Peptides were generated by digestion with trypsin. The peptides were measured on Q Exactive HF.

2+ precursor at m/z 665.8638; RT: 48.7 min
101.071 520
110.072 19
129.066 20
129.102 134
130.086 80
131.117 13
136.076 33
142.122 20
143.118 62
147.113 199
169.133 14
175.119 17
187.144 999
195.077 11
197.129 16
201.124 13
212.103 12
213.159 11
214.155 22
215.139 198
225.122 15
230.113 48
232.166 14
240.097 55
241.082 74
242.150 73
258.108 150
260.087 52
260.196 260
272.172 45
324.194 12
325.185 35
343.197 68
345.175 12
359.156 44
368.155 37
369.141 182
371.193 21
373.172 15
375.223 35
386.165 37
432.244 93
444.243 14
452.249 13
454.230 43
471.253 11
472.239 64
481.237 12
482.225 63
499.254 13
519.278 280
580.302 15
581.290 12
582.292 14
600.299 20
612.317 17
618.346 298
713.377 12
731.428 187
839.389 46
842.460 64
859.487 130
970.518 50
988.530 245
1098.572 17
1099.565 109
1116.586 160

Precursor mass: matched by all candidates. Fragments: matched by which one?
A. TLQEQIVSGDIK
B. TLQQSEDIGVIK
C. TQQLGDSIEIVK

A, namely TLQEQIVSGDIK.

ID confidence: firm
Matched peaks: 101.071 [imm Q] | 129.102 [y1-H2O] | 130.086 [y1-NH3] | 147.113 [y1] | 187.144 [a2] | 197.129 [b2-H2O] | 213.159 [int(IV)] | 214.155 [int(LQ-CO)] | 215.139 [b2] | 230.113 [int(QE-CO)] | 240.097 [int(QE-H2O)] | 242.150 [int(LQ)] | 258.108 [int(QE)] | 260.087 [int(SGD)] | 260.196 [y2] | 325.185 [b3-H2O] | 343.197 [b3] | 359.156 [int(VSGD)] | 368.155 [int(QEQ-H2O)] | 371.193 [int(LQE)] | 373.172 [int(SGDI)] | 375.223 [y3] | 386.165 [int(QEQ)] | 432.244 [y4] | 444.243 [a4] | 454.230 [b4-H2O] | 472.239 [b4] | 499.254 [int(LQEQ)] | 519.278 [y5] | 582.292 [b5-H2O] | 600.299 [b5] | 618.346 [y6] | 713.377 [b6] | 731.428 [y7] | 842.460 [y8-NH3] | 859.487 [y8] | 970.518 [y9-H2O] | 988.530 [y9] | 1098.572 [y10-H2O] | 1099.565 [y10-NH3] | 1116.586 [y10]